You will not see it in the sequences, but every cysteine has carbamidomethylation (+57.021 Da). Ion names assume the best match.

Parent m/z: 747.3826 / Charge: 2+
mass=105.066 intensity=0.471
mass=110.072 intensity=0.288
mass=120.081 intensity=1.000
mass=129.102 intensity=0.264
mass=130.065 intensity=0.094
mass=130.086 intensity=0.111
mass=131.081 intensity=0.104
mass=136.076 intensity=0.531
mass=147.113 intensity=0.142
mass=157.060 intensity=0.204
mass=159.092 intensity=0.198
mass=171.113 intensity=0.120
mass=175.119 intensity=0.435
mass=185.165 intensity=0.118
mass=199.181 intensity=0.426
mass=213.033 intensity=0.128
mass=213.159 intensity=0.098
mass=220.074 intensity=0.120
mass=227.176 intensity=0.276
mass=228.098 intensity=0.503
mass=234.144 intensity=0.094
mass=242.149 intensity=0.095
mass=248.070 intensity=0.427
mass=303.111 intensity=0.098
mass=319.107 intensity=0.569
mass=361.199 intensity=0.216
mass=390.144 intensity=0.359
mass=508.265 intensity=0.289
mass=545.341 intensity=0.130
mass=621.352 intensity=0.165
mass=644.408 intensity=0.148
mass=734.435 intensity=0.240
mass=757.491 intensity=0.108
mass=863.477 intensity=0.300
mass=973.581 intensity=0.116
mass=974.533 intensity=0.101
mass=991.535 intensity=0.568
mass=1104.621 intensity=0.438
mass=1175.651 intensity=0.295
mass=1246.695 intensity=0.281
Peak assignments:
175.119  y1
361.199  y2
508.265  y3
621.352  y4
734.435  y5
863.477  y6
991.535  y7
1104.621  y8
1175.651  y9
1246.695  y10
248.070  b2
319.107  b3
390.144  b4
220.074  a2
199.181  int LL-CO
227.176  int LL
242.149  int LQ
303.111  int CAA
120.081  imm(F)
159.092  imm(W)
Proposed peptide: SCAALQELLFWR, probability 0.99
PTMs: only the fixed ones; Elemental formula: C68H104N18O18S; Precursor mass error: +0.7 ppm; Bonds covered: 10 of 11; Protein's organism: Taeniopygia guttata; Observed mass: 1492.751 Da; Cleavage: one end was not made by the enzyme; Order not fixed by the main ion series: S1-C2

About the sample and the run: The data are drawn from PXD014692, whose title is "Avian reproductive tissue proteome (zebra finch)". The sample was taken from Taeniopygia guttata. Sample details: run type: fraction series; extract: RIPA buffer protein extract, SDS-PAGE in-gel tryptic digest. Proteins were subjected to digestion with trypsin. The instrument in this experiment was Q Exactive; ions were fragmented by HCD.